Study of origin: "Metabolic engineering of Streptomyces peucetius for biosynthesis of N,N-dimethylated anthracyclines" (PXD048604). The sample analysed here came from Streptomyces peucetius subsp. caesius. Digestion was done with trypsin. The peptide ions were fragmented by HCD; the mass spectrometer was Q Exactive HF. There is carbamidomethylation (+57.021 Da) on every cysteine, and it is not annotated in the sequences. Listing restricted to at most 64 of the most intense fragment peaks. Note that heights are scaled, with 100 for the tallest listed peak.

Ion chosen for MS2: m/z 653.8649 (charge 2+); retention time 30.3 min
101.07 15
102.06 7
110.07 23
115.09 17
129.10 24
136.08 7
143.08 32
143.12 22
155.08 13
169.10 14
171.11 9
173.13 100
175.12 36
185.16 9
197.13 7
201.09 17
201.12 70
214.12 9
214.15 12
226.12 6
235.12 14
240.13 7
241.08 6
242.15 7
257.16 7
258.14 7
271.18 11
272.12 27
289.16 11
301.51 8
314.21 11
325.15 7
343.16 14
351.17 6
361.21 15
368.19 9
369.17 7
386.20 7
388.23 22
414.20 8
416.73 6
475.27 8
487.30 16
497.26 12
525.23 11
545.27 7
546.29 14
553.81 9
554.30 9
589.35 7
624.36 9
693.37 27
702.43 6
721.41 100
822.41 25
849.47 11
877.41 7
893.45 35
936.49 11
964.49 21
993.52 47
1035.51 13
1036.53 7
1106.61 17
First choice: SLLGSQPHVVNR
Chance of being right: 99%
Mods: none; Error: -0.1 ppm; Share of listed intensity explained: 57%; Cleavages seen: 10 of 11; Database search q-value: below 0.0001; Residues whose order the peaks leave open: S1-L2
Labelled peaks: 175.12 is y1; 289.16 is y2; 388.23 is y3; 487.30 is y4; 624.36 is y5; 721.41 is y6; 361.21 is y6^2+; 849.47 is y7; 936.49 is y8; 993.52 is y9; 497.26 is y9^2+; 1106.61 is y10; 553.81 is y10^2+; 201.12 is b2; 314.21 is b3; 416.73 is y7-NH3^2+; 173.13 is a2; 143.12 is internal LG-CO; 171.11 is internal LG; 214.12 is internal VN; 226.12 is internal QP; 235.12 is internal PH; 240.13 is internal LGS-H2O; 258.14 is internal LGS; 386.20 is internal LGSQ; 101.07 is imm(Q); 110.07 is imm(H)